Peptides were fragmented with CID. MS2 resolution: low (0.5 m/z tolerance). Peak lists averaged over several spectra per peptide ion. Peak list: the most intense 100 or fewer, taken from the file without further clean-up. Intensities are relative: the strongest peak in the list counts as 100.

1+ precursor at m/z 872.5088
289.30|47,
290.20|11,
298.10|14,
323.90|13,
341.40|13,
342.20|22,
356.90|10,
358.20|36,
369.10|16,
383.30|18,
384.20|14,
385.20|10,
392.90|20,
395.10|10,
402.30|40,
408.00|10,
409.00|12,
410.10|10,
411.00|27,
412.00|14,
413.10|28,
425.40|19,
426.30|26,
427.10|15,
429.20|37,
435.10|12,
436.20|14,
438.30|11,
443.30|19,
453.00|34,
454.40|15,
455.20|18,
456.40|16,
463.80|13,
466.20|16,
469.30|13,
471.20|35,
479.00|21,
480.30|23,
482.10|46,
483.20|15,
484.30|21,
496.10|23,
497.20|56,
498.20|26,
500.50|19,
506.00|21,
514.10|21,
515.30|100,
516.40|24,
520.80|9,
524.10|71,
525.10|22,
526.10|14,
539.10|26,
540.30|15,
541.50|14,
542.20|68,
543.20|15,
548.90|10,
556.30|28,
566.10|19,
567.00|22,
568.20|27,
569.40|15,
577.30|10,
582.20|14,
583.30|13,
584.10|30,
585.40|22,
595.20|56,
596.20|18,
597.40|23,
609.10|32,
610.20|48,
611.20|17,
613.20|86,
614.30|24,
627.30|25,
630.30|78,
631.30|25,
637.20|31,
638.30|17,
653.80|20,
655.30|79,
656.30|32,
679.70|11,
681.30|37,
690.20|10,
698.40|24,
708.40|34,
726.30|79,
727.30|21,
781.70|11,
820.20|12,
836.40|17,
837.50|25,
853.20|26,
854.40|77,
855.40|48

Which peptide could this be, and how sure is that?
#1 LEDLLAAK (prob. 99%)

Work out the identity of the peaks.
y3 289.30 | y4 402.30 | y5 515.30 | y6 630.30 | b3 358.20 | b4 471.20 | b6 655.30 | b7 726.30 | b4-H2O 453.00 | b6-H2O 637.20 | b7-H2O 708.40 | p-H2O 854.40 | y5+i 516.40 | y6+i 631.30 | b6-H2O+i 638.30 | b6+i 656.30 | b7+i 727.30

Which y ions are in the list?
y3, y4, y5 and y6.

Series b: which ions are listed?
b3, b4, b6 and b7.

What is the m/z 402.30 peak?
m/z: 402.30 | Ion: y4 | Description: the last 4 residues (LAAK), charge 1+

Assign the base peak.
Peak m/z 515.30 -> y5: the last 5 residues (LLAAK), charge 1+.